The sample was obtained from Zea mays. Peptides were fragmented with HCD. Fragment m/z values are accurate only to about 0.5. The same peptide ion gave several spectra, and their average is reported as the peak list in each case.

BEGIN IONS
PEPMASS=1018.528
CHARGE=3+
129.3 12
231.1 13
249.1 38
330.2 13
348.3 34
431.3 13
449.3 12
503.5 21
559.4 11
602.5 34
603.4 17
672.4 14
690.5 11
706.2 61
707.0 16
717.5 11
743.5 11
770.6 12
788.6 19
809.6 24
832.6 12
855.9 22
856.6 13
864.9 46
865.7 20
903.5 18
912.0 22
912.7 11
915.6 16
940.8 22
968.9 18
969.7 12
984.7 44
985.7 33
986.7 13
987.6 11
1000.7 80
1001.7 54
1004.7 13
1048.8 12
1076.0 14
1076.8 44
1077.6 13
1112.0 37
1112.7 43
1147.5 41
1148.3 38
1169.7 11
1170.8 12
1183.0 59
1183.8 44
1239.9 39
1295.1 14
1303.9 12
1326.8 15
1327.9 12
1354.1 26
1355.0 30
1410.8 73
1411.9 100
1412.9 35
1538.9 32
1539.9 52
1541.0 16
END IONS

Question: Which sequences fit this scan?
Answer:
1. M[Oxidation]TVTQLAAAGSAGGPSVGAPGSGGAPVADVSLRK | confident, 99%

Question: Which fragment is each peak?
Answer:
mz,ion
231.1,b2-18
249.1,b2
330.2,b3-18
348.3,b3
431.3,b4-18
449.3,b4
503.5,y4
559.4,b5-18
602.5,y5
603.4,y5 isotope
672.4,b6-18
690.5,b6
706.2,y15(2+)
717.5,y6
743.5,b7-18
788.6,y7
832.6,b8
903.5,b9
912.0,y20(2+)
968.9,y22(2+)
984.7,y9
985.7,y9 isotope
1112.0,y26(2+)
1112.7,y11
1147.5,y27(2+)
1169.7,y12
1183.0,y28(2+)
1354.1,y31(2+)
1410.8,y15
1538.9,y17

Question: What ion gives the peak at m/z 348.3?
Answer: It is b3 at m/z 348.3: the first 3 residues (MTV), charge 1+.